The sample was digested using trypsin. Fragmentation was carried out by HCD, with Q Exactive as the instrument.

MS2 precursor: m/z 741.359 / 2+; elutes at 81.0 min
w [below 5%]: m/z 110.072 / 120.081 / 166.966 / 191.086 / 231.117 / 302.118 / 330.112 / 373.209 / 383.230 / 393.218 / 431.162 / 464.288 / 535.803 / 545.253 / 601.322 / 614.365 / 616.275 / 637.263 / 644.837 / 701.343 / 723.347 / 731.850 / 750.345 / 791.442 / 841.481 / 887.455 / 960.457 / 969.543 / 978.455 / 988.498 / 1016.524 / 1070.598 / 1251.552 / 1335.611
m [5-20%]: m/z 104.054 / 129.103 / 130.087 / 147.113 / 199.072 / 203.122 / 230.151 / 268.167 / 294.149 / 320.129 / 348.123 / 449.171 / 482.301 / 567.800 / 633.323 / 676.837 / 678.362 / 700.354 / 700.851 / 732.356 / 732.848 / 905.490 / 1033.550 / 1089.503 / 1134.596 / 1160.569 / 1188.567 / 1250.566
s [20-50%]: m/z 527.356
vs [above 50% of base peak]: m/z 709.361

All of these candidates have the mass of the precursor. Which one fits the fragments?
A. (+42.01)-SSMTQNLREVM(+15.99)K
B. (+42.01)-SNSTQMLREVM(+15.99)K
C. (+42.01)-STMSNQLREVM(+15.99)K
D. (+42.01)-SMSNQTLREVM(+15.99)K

A, which is (+42.01)-SSMTQNLREVM(+15.99)K.

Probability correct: 99%
Ions assigned:
y1+ 147.113
y2+ 294.149
y3+ 393.218
y5+ 678.362
y6+ 791.442
y7+ 905.490
y8+ 1033.550
y9+ 1134.596
y9++ 567.800
y10++ 633.323
y11++ 676.837
b3+ 348.123
b4+ 449.171
b8+ 960.457
b9+ 1089.503
b9++ 545.253
b10+ 1188.567
b11+ 1335.611
y1-H2O+ 129.103
y1-NH3+ 130.087
y2-CH4SO+ 230.151
y5-CH4SO+ 614.365
y8-CH4SO+ 969.543
y8-NH3+ 1016.524
y9-CH4SO+ 1070.598
y9-CH4SO++ 535.803
y10-CH4SO++ 601.322
y11-CH4SO++ 644.837
b2-H2O+ 199.072
b3-H2O+ 330.112
b4-H2O+ 431.162
a3+ 320.129
a10+ 1160.569
p-CH4SO++ 709.361
p-H2O++ 732.356
p-NH3++ 732.848
immonium M 104.054